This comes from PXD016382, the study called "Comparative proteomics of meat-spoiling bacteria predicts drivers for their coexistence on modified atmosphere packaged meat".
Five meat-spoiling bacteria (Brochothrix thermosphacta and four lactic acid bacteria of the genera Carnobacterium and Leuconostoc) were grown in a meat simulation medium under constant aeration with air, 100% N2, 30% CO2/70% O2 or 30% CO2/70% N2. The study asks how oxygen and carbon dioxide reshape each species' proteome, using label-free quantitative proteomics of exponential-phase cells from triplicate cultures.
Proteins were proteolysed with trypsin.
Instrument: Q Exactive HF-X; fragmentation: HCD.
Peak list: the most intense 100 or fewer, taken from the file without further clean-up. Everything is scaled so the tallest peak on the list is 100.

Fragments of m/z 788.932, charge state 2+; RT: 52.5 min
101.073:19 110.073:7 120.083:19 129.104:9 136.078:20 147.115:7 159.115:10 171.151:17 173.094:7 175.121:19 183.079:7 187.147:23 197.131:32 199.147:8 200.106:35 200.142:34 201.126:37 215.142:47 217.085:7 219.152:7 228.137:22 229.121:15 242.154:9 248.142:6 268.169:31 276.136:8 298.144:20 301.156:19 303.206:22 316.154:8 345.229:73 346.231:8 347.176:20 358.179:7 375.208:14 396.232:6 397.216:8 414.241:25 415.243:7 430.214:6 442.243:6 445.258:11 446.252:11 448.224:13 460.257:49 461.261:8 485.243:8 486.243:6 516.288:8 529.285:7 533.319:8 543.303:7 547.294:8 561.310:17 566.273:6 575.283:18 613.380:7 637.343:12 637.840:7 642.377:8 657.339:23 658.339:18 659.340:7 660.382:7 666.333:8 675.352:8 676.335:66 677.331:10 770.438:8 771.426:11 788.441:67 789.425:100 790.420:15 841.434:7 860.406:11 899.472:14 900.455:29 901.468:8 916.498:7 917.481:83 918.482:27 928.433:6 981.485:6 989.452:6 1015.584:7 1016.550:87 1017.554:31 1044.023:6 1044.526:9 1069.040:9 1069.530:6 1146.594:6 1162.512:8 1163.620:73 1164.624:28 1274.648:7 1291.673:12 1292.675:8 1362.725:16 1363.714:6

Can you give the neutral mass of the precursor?
A neutral mass of 1575.849 Da follows from (m/z − 1.00728) × 2.

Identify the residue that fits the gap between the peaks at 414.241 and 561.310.
Subtraction gives 147.069, which matches the residue mass of phenylalanine (F) (147.068).

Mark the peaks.
imm. Q 101.073
imm. F 120.083
int(TA) 173.094
y1 175.121
a2 187.147
b2-18 197.131
int(AQ) 200.106
int(VQ-28) 200.142
b2 215.142
int(TD) 217.085
int(VQ) 228.137
int(QI) 242.154
int(QF-28) 248.142
b3-18 268.169
int(QF) 276.136
int(TAQ) 301.156
y3 345.229
y3 iso1 346.231
int(AQF) 347.176
int(QFV) 375.208
b4-18 396.232
b4-17 397.216
b4 414.241
b4 iso1 415.243
int(TAQF) 448.224
y4 460.257
y4 iso1 461.261
a5 533.319
b5-18 543.303
b5 561.310
y5 575.283
y11-18^2 637.343
y11-18^2 iso1 637.840
b6 660.382
y6 676.335
y8-18 899.472
y8-17 900.455
y8 917.481
y8 iso1 918.482
y9 1016.550
y9 iso1 1017.554
y10-17 1146.594
y10 1163.620
y10 iso1 1164.624
y11-17 1274.648
y11 1291.673
y11 iso1 1292.675
y12 1362.725

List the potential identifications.
LTAQFVQITDN[Deamidated]GLR - 99%

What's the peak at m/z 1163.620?
mz=1163.620; ion=y10; description=the last 10 residues (FVQITDNGLR), charge 1+

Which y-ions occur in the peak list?
y1, y3, y4, y5, y6, y8, y9, y10, y11 and y12.

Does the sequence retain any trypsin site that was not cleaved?
Missed sites: 0.